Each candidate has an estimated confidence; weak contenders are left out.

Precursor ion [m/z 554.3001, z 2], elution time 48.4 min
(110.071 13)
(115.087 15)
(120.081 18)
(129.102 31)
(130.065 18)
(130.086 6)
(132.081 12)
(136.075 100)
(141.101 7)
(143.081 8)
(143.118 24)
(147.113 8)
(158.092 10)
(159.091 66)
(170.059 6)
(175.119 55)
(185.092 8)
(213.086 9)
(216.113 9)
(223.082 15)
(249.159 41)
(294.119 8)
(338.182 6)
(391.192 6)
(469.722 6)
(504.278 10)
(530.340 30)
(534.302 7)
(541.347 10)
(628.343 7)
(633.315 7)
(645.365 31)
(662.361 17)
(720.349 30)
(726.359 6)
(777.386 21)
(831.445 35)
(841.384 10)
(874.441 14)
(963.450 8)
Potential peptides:
1) YLWN[Deamidated]NIKR, probability 0.98
Formula: C52H78N14O13
Monoisotopic mass: 1106.5873 Da
Precursor mass error: -1.5 ppm
Bond coverage: 4 of 7
Protein: Calpain small subunit 1 (CAPNS1, P04632)
Protein's organism: Homo sapiens
Order taken from the database: Y1-L2, N5-K7
Ions assigned:
(110.071 13) ?
(115.087 15) ?
(120.081 18) ?
(129.102 31) ?
(130.065 18) ?
(130.086 6) ?
(132.081 12) ?
(136.075 100) Y immonium
(141.101 7) ?
(143.081 8) ?
(143.118 24) ?
(147.113 8) ?
(158.092 10) y1-NH3
(159.091 66) W immonium
(170.059 6) ?
(175.119 55) y1
(185.092 8) ?
(213.086 9) ?
(216.113 9) ?
(223.082 15) ?
(249.159 41) a2
(294.119 8) ?
(338.182 6) ?
(391.192 6) ?
(469.722 6) ?
(504.278 10) ?
(530.340 30) y4
(534.302 7) ?
(541.347 10) ?
(628.343 7) y5-NH3
(633.315 7) ?
(645.365 31) y5
(662.361 17) ?
(720.349 30) ?
(726.359 6) ?
(777.386 21) ?
(831.445 35) y6
(841.384 10) ?
(874.441 14) ?
(963.450 8) ?

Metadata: Sample organism: Homo sapiens. The sample: strain: HUVEC (primary human umbilical vein endothelial cells); material: endothelial cells; treatment: interleukin 1-beta; extract: cytoplasmic fraction; method: Q Exactive, data-dependent acquisition, label-free. enzyme=trypsin. Dissociation method: HCD.